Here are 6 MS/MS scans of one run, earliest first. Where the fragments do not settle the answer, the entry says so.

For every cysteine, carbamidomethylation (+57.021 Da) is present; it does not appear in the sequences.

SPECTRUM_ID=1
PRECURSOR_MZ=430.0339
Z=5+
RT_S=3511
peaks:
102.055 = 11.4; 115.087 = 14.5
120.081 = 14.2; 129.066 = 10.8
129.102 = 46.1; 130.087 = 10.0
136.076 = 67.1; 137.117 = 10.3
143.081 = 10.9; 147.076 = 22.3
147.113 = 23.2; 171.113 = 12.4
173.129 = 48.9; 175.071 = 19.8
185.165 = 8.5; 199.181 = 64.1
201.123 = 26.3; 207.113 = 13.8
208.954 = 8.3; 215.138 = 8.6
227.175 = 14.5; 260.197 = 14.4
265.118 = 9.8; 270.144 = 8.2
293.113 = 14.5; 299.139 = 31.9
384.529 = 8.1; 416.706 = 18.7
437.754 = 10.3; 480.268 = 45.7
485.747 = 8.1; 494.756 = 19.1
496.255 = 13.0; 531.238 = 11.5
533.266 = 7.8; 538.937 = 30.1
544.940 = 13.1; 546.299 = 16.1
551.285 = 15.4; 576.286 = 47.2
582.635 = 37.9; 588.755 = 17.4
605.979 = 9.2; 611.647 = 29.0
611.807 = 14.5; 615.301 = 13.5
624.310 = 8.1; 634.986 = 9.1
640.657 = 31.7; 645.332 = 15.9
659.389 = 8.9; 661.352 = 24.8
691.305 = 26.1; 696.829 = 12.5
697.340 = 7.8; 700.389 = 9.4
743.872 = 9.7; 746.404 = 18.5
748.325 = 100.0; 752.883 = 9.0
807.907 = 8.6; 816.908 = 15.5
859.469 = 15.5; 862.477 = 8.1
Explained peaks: 147.113: y1 +K; 260.197: y2 +L; 746.404: y7; 437.754: y8²⁺ +K; 624.310: y11²⁺ +EEN[Deamidated]; 816.908: y14²⁺ +EQK; 544.940: y14³⁺; 582.635: y15³⁺ +I; 611.647: y16³⁺ +S; 640.657: y17³⁺ +S; 227.175: b2 +II; 129.102: y1-H2O; 130.087: y1-NH3; 615.301: y11-H2O²⁺; 743.872: y13-NH3²⁺; 807.907: y14-H2O²⁺; 199.181: a2; 102.055: immonium E
Best match: IISSIEQKEEN[Deamidated]KGGEDKLK (very likely) / IISSIEQ[Deamidated]KEENKGGEDKLK (long shot)
The doubt is over which residue is modified.
PTMs: deamidation on N11; Elemental formula: C91H156N24O35; Calculated mass: 2145.1165 Da; Mass error: +7.7 ppm; Share of listed intensity explained: 30%; Precursor neutral mass: 2145.133 Da

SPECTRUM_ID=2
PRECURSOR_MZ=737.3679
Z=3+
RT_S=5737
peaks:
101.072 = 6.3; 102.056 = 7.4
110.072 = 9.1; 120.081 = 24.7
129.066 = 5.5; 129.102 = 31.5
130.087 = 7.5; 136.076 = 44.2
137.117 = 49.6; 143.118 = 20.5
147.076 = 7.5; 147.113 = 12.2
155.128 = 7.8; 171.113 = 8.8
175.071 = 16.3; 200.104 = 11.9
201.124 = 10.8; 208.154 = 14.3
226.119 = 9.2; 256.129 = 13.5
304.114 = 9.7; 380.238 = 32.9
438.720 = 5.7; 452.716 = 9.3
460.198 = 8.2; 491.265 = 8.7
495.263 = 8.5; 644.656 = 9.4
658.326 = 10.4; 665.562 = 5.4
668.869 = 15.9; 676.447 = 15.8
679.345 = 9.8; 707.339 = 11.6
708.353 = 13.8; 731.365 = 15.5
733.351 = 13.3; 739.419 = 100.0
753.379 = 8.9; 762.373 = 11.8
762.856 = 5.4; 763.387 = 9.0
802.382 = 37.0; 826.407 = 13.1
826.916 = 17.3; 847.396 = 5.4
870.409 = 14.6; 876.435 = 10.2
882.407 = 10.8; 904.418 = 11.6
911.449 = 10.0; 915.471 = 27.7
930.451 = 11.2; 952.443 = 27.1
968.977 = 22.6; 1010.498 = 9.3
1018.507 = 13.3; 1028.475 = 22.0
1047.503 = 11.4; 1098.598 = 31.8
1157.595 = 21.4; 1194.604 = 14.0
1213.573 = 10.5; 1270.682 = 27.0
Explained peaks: 147.113: y1 +K; 491.265: y4 +CAI; 707.339: y6 +TD; 870.409: y7 +Y; 1028.475: y9 +GT; 1213.573: y11 +GK; 762.373: y13²⁺ +YF; 826.407: y14²⁺ +K; 911.449: y16²⁺ +AV; 968.977: y17²⁺ +D; 1018.507: y18²⁺ +V; 679.345: y18³⁺; 708.353: y19³⁺ +S; 175.071: b2 +SS; 460.198: b5 +VDA; 129.102: y1-H2O; 130.087: y1-NH3; 256.129: b3-H2O; 147.076: a2; 731.365: precursor-H2O³⁺; 120.081: immonium F; 136.076: immonium Y
Best match: SSVDAVKYFGKGTYTDCAIK (near certain)
PTMs: only the fixed ones; Elemental formula: C98H152N24O32S; Calculated mass: 2209.0725 Da; Mass error: +4.2 ppm; Share of listed intensity explained: 33%; Precursor neutral mass: 2209.082 Da

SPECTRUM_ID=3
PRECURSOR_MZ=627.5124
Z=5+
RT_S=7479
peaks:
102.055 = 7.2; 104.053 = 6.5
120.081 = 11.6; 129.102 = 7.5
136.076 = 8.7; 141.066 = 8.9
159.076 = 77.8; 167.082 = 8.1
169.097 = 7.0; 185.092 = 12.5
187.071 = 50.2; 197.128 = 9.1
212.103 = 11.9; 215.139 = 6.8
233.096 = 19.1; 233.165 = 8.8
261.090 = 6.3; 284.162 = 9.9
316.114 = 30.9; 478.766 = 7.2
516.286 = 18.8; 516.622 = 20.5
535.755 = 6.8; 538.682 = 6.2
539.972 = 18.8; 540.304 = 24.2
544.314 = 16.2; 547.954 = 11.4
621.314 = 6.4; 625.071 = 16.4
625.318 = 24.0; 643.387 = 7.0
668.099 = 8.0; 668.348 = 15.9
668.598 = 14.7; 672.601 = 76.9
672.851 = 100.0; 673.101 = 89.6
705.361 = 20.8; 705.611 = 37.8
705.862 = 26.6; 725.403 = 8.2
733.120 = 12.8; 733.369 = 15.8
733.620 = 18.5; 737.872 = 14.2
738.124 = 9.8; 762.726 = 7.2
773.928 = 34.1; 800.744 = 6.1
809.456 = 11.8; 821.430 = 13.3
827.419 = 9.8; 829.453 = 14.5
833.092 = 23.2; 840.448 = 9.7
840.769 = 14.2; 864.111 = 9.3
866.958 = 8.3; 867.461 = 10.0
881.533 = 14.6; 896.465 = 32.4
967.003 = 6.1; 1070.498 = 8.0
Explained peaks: 725.403: y11²⁺; 773.928: y12²⁺ +P; 516.286: y12³⁺; 809.456: y13²⁺ +A; 539.972: y13³⁺; 866.958: y14²⁺ +D; 621.314: y15³⁺ +E; 967.003: y16²⁺ +A; 840.448: y21³⁺; 864.111: y22³⁺ +A; 896.465: y23³⁺ +P; 187.071: b2 +DA; 316.114: b3 +E; 159.076: a2; 102.055: immonium E; 104.053: immonium M; 120.081: immonium F; 516.622: y12³⁺ 13C; 540.304: y13³⁺ 13C; 867.461: y14²⁺ 13C
Best match: DAEMPATEKDLAEDAPWKKIQQNTFTR (very likely)
PTMs: none; Elemental formula: C136H213N37O46S; Calculated mass: 3132.5186 Da; Mass error: +2.2 ppm; Share of listed intensity explained: 34%; Precursor neutral mass: 3132.526 Da

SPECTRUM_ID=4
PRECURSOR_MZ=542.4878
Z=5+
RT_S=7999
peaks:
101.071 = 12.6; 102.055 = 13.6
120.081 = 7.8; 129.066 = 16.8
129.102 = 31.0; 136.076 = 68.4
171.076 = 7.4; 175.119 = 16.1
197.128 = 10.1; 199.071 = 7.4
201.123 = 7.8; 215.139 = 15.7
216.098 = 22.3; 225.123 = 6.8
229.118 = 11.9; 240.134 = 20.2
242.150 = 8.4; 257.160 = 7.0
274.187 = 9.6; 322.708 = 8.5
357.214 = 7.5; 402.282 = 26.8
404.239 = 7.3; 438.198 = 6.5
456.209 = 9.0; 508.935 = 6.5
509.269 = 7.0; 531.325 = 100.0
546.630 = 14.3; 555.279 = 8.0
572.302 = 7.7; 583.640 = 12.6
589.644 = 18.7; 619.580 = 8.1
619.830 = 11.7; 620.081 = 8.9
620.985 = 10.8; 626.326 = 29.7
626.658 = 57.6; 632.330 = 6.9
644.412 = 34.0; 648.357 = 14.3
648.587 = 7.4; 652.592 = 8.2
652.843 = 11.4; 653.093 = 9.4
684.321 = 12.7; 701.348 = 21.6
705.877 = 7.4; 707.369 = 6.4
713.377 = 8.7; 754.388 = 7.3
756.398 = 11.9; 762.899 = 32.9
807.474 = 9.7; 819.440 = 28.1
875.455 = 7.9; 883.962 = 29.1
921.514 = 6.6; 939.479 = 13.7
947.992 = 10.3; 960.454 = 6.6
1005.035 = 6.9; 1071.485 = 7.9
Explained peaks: 175.119: y1 +R; 274.187: y2 +V; 402.282: y3 +K; 531.325: y4 +E; 644.412: y5 +I; 322.708: y5²⁺; 807.474: y6 +Y; 404.239: y6²⁺; 921.514: y7 +N; 648.357: y10²⁺ +RFA; 705.877: y11²⁺ +D; 762.899: y12²⁺ +N; 508.935: y12³⁺; 819.440: y13²⁺ +L; 546.630: y13³⁺; 883.962: y14²⁺ +E; 589.644: y14³⁺; 947.992: y15²⁺ +Q; 632.330: y15³⁺; 216.098: b2 +TN; 572.302: b5 +EKV; 701.348: b6 +E; 257.160: y2-NH3; 754.388: y12-NH3²⁺; 875.455: y14-NH3²⁺; 939.479: y15-NH3²⁺; 199.071: b2-NH3; 456.209: b4-NH3; 555.279: b5-NH3; 684.321: b6-NH3; 201.123: int. VE-CO; 229.118: int. VE; 242.150: int. LQ; 357.214: int. EKV; 101.071: immonium Q; 102.055: immonium E; 120.081: immonium F; 136.076: immonium Y; 509.269: y12³⁺ 13C
Best match: TNEKVELQELNDRFANYIEKVR (near certain)
PTMs: none; Elemental formula: C118H190N34O39; Calculated mass: 2707.3929 Da; Mass error: +3.6 ppm; Share of listed intensity explained: 66%; Precursor neutral mass: 2707.403 Da

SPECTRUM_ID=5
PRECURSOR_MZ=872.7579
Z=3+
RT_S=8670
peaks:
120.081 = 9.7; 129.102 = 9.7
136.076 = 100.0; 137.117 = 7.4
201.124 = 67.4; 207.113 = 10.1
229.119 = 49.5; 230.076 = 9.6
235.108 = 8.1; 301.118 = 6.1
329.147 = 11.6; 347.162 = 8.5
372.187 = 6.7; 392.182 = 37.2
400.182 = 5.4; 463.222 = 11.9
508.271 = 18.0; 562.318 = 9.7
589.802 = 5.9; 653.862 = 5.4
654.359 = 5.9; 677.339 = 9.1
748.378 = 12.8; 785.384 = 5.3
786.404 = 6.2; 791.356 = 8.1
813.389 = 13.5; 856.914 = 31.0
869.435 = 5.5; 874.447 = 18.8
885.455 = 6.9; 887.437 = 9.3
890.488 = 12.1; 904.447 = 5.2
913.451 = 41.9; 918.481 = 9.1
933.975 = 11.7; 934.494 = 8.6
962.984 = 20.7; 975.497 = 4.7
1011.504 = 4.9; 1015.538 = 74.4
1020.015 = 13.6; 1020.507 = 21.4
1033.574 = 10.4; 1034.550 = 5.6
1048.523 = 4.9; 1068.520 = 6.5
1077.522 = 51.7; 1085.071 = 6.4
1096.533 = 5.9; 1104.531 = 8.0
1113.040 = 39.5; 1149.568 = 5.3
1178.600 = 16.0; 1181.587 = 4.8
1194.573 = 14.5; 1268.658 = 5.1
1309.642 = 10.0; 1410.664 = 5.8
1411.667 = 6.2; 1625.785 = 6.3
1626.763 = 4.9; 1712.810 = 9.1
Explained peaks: 562.318: y4; 677.339: y5 +D; 748.378: y6 +A; 918.481: y8 +GI; 1015.538: y9 +P; 508.271: y9²⁺; 1178.600: y10 +Y; 589.802: y10²⁺; 1309.642: y11 +M; 1625.785: y15; 813.389: y15²⁺; 1712.810: y16 +S; 856.914: y16²⁺; 913.451: y17²⁺ +L; 962.984: y18²⁺ +V; 1020.507: y19²⁺ +N[Deamidated]; 1077.522: y20²⁺ +N; 1113.040: y21²⁺ +A; 1194.573: y22²⁺ +Y; 229.119: b2 +DL; 392.182: b3 +Y; 463.222: b4 +A; 791.356: b7 +NN[Deamidated]V; 904.447: b8 +L; 129.102: y1-H2O; 1011.504: y19-H2O²⁺; 1068.520: y20-H2O²⁺; 1104.531: y21-NH3²⁺; 201.124: a2; 207.113: int. YA-CO; 230.076: int. NN[Deamidated]; 235.108: int. YA; 329.147: int. NN[Deamidated]V; 400.182: int. ANN[Deamidated]V; 136.076: immonium Y
Best match: DLYANN[Deamidated]VLSGGTTMYPGIADRMQK (toss-up) / DLYAN[Deamidated]NVLSGGTTMYPGIADRMQK (toss-up)
The doubt is over which residue is modified.
Precursor neutral mass: 2615.252 Da

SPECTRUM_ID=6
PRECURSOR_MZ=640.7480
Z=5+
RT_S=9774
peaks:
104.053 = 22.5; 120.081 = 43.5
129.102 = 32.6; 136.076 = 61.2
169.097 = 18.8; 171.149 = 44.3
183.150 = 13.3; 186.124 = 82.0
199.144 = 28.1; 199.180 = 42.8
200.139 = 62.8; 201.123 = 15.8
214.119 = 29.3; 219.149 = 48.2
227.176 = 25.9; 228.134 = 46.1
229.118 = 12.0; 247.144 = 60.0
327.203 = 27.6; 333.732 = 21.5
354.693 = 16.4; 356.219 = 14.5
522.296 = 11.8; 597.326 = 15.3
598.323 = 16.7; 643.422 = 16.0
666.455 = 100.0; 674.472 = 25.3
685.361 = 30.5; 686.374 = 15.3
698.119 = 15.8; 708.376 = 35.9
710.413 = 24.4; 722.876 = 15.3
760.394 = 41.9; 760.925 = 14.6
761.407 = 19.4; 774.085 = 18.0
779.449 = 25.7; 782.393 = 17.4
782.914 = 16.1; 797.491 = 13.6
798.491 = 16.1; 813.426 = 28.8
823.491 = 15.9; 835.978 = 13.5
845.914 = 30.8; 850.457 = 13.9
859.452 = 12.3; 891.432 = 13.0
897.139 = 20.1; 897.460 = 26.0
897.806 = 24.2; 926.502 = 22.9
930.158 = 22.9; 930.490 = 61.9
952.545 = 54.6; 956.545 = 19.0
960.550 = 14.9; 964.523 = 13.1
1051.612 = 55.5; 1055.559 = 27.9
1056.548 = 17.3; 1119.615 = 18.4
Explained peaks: 708.376: y6; 354.693: y6²⁺; 598.323: y10²⁺; 845.914: y15²⁺; 897.139: y24³⁺; 930.158: y25³⁺ +V; 214.119: b2 +NV; 1119.615: b11-NH3; 186.124: a2; 104.053: immonium M; 120.081: immonium F; 136.076: immonium Y; 930.490: y25³⁺ 13C
Best match: NVVVVDGVRTPFLLSGTSYKDLMPHDLAR (toss-up)
Precursor neutral mass: 3198.704 Da

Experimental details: The sample was taken from Homo sapiens. FFPE tissue protein extraction, FASP digestion, super-SILAC spike-in, SAX fractionation into 6 fractions, LC-MS/MS on Q Exactive. Peptides were produced with trypsin as the protease. The fragmentation method was HCD.